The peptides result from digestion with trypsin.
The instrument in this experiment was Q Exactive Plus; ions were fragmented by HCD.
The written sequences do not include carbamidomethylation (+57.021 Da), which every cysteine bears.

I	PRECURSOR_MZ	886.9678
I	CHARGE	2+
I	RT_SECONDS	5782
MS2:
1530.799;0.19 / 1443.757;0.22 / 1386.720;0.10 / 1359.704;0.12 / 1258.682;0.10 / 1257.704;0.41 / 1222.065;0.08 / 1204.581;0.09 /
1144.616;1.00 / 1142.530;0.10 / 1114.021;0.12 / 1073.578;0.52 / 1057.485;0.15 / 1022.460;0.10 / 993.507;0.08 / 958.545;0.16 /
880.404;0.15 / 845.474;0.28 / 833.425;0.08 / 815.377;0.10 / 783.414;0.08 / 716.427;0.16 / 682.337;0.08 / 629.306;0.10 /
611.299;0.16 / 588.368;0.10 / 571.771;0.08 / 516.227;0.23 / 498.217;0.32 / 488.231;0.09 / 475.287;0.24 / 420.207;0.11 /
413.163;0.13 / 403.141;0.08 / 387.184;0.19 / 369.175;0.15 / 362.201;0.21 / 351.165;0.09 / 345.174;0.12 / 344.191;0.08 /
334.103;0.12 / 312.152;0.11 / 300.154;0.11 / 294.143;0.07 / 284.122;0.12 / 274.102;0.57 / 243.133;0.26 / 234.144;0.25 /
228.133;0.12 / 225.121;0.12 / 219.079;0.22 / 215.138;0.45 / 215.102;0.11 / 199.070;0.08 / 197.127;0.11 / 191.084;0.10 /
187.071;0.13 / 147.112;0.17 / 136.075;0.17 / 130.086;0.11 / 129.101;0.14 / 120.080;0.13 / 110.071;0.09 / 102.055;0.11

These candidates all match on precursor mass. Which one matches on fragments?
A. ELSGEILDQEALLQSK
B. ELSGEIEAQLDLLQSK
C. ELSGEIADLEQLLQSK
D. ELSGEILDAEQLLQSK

Final answer: C, ELSGEIADLEQLLQSK. Matched fragment ions of the b and y series: 14 for A, 14 for B, 20 for C and 17 for D.

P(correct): 99%
What each peak is: 102.055 = a1, 129.101 = y1-H2O, 130.086 = y1-NH3, 147.112 = y1, 187.071 = internal GE, 215.138 = a2, 225.121 = b2-H2O, 234.144 = y2, 243.133 = b2, 274.102 = internal SGE, 300.154 = internal GEI, 312.152 = b3-H2O, 344.191 = y3-H2O, 345.174 = y3-NH3, 362.201 = y3, 369.175 = b4-H2O, 387.184 = b4, 475.287 = y4, 488.231 = a5, 498.217 = b5-H2O, 516.227 = b5, 588.368 = y5, 611.299 = b6-H2O, 629.306 = b6, 682.337 = b7-H2O, 716.427 = y6, 815.377 = b8, 845.474 = y7, 958.545 = y8, 1057.485 = b10, 1073.578 = y9, 1144.616 = y10, 1257.704 = y11, 1386.720 = y12, 1443.757 = y13, 1530.799 = y14